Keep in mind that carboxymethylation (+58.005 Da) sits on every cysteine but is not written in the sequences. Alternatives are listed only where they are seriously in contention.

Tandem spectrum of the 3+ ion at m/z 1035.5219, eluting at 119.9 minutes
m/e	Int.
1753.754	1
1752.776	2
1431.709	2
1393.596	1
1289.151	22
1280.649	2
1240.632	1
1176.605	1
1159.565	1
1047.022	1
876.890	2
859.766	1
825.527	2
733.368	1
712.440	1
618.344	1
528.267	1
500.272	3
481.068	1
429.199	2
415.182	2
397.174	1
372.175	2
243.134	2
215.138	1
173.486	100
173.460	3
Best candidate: IEEGVPQFLILISSGKSDDEVDDSAAELK, probability 90%
Calculated monoisotopic mass: 3103.5449 Da
Precursor mass error: -0.3 ppm
Backbone bonds with an ion: 10 of 28
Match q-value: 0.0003
Residues the ladder does not order: I1-E2, F8-I12, S13-K16, S17-D22, S24-K29
Labelled peaks:
y24^2: 1289.151
a5: 500.272
b2: 243.134
y27^2: 1431.709
b4: 429.199
y24-NH3^2: 1280.649
y17: 1752.776
b3: 372.175
int EEGV: 415.182
y17^2: 876.890
a2: 215.138
int PQFLIL: 712.440
y22^2: 1176.605
b5: 528.267
y6: 618.344
y7: 733.368
y13: 1393.596
y23^2: 1240.632

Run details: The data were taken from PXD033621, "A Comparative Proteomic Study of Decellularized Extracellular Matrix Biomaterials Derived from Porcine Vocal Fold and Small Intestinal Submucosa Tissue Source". Species sampled: Sus scrofa. The digestion used trypsin. The instrument was Orbitrap Fusion.